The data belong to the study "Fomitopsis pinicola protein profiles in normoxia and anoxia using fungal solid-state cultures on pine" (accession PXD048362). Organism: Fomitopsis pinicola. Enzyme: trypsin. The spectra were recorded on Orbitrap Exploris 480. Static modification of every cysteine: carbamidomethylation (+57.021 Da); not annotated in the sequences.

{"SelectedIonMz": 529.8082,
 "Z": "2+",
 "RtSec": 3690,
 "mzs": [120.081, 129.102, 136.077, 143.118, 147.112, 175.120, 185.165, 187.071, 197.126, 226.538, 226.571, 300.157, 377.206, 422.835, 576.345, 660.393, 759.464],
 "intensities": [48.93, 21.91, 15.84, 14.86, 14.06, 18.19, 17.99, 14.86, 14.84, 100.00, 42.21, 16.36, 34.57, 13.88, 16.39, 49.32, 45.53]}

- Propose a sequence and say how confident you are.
  ADIVGIITEK (0.99)

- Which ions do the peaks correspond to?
  147.112 y1, 377.206 y3, 660.393 y6, 759.464 y7, 187.071 b2, 300.157 b3, 129.102 y1-H2O

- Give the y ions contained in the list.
  y1, y3, y6 and y7.

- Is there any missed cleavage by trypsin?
  Missed cleavages: none.

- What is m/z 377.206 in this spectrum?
  m/z: 377.206 | Ion: y3 | Description: the last 3 residues (TEK), charge 1+

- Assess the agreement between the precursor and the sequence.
  m/z (calc) = 529.8082; error = -0.1 ppm.